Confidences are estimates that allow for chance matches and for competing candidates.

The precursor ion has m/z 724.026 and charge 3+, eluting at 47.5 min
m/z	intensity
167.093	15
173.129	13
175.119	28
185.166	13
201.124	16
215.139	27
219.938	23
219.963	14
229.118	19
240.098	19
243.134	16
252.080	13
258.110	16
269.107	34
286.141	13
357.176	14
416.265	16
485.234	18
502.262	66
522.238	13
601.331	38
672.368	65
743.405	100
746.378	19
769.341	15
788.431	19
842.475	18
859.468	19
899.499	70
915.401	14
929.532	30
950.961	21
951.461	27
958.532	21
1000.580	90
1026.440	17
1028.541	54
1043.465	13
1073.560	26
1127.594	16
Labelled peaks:
| m/z | ion |
|---|---|
| 175.119 | y1 +R |
| 502.262 | y4 +PTE |
| 601.331 | y5 +V |
| 672.368 | y6 +A |
| 743.405 | y7 +A |
| 842.475 | y8 +V |
| 899.499 | y9 +G |
| 1028.541 | y10 +E |
| 915.401 | b8 |
| 1043.465 | b9 +Q |
| 522.238 | b9++ |
| 485.234 | y4-NH3 |
| 769.341 | b7-NH3 |
| 1026.440 | b9-NH3 |
| 201.124 | int. EV-CO |
| 229.118 | int. EV |
| 240.098 | int. EQ-H2O |
| 258.110 | int. EQ |
| 286.141 | int. VEG |
| 357.176 | int. VEQ |
Candidate: QGKDEEVEQVEGVAAVPTER (prob. 99%)
Modifications: none
Calculated monoisotopic mass: 2169.0550 Da
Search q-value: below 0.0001
Precursor neutral mass: 2169.056 Da

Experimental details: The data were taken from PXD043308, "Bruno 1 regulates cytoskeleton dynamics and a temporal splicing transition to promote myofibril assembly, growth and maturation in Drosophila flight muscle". The specimen is from Drosophila melanogaster. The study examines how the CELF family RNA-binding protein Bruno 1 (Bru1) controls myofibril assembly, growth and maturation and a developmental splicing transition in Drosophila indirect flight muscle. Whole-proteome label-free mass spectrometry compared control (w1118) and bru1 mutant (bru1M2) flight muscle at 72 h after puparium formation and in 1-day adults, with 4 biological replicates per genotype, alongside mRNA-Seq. Sample conditions: material: flight muscle. The peptides come from proteins digested with trypsin. MS2 spectra: HCD, acquired on Q Exactive HF.